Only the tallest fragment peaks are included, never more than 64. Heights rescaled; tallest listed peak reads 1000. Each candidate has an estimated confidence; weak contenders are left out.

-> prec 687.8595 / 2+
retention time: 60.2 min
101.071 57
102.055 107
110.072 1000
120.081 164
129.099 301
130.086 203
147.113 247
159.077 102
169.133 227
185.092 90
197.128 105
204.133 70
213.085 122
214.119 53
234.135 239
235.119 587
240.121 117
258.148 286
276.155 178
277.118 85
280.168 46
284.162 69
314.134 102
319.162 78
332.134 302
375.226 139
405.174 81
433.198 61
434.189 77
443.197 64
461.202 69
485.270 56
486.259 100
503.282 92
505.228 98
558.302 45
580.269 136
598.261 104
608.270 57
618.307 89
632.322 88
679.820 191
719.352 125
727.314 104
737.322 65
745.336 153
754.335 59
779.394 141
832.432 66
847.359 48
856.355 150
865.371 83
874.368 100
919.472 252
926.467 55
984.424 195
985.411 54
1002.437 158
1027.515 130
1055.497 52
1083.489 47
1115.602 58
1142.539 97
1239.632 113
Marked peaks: y1-NH3 (130.086) | y1 (147.113) | b2 (159.077) | y2 (204.133) | y3 (319.162) | y4 (434.189) | y5 (505.228) | y11(2+) (558.302) | y6 (618.307) | y7 (719.352) | y8 (832.432) | y9 (919.472) | y11 (1115.602)
Top hit: TGTPVSLTLADDGK
Match probability: 0.99
Calculated monoisotopic mass: 1373.7038 Da; Share of listed intensity explained: 17%; Bond coverage: 11 of 13; Protein: Putative zinc metalloprotease SP_0263 (SP_0263, Q97SR2); Measured neutral mass: 1373.704 Da
Another precursor seems to contribute: HPDTFFEQVEK, 2+, precursor 688.83. Ions: b2 (235.119) | y2 (276.155) | y3 (375.226) | y4 (503.282) | b5 (598.261) | y5 (632.322) | y6 (779.394) | b7 (874.368) | y7 (926.467) | b8 (1002.437) | y8 (1027.515) | y9 (1142.539)

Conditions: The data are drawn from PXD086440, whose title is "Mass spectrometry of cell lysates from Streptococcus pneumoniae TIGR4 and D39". The study's record names Streptococcus pneumoniae TIGR4 and Streptococcus pneumoniae D39. The sample: strain: TIGR4; genotype: wild type; material: cell lysate; extract: size-exclusion fractions 4-5, >10 kDa, SDS-PAGE band. Proteins were subjected to digestion with trypsin. The data come from Q Exactive HF.